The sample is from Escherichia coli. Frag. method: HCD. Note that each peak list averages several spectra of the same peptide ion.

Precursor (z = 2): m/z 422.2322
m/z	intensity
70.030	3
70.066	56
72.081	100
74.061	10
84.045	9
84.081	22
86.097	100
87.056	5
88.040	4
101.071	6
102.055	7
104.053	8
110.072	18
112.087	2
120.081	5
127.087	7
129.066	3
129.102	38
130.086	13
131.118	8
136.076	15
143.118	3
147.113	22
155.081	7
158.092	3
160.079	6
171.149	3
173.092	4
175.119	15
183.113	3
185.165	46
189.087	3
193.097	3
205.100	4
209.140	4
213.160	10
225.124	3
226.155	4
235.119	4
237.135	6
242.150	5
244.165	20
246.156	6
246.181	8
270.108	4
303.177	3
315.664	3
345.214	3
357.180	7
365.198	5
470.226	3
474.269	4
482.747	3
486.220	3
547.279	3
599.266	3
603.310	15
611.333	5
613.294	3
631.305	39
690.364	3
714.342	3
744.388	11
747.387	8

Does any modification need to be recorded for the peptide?
None.

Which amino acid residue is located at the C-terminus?
K = lysine.

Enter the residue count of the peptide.
The peptide is 8 residues long.

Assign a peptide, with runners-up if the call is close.
  VLGNDTPK	very high

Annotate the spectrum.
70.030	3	unassigned
70.066	56	imm P
72.081	100	imm V
74.061	10	imm T
84.045	9	unassigned
84.081	22	imm K-17
86.097	100	imm L/I
87.056	5	imm N
88.040	4	imm D
101.071	6	unassigned
102.055	7	unassigned
104.053	8	unassigned
110.072	18	unassigned
112.087	2	unassigned
120.081	5	unassigned
127.087	7	unassigned
129.066	3	unassigned
129.102	38	y1-18
130.086	13	y1-17
131.118	8	unassigned
136.076	15	unassigned
143.118	3	unassigned
147.113	22	y1
155.081	7	unassigned
158.092	3	unassigned
160.079	6	unassigned
171.149	3	unassigned
173.092	4	unassigned
175.119	15	unassigned
183.113	3	unassigned
185.165	46	a2
189.087	3	unassigned
193.097	3	unassigned
205.100	4	unassigned
209.140	4	unassigned
213.160	10	b2
225.124	3	unassigned
226.155	4	y2-18
235.119	4	unassigned
237.135	6	unassigned
242.150	5	unassigned
244.165	20	y2
246.156	6	unassigned
246.181	8	unassigned
270.108	4	unassigned
303.177	3	unassigned
315.664	3	unassigned
345.214	3	y3
357.180	7	unassigned
365.198	5	unassigned
470.226	3	unassigned
474.269	4	unassigned
482.747	3	unassigned
486.220	3	unassigned
547.279	3	unassigned
599.266	3	unassigned
603.310	15	unassigned
611.333	5	unassigned
613.294	3	y6-18
631.305	39	y6
690.364	3	unassigned
714.342	3	unassigned
744.388	11	y7
747.387	8	unassigned